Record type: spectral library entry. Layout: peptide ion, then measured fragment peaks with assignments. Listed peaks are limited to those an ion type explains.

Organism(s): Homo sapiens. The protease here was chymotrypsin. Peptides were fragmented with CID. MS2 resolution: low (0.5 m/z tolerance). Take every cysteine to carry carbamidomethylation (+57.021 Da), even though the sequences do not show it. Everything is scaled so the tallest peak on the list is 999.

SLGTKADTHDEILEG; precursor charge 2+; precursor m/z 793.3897
578.4: 193 (b11++), 634.9: 455 (b12++), 656.0: 73 (y12-H2O++), 673.4: 91 (b7), 691.5: 634 (b13++),
693.4: 81 (y13++), 756.0: 999 (b14++), 784.2: 109 (parent-H2O++), 911.5: 74 (b9), 913.5: 56 (y8),
1026.5: 68 (b10), 1155.6: 71 (b11), 1268.6: 125 (b12)
P(correct): 0.99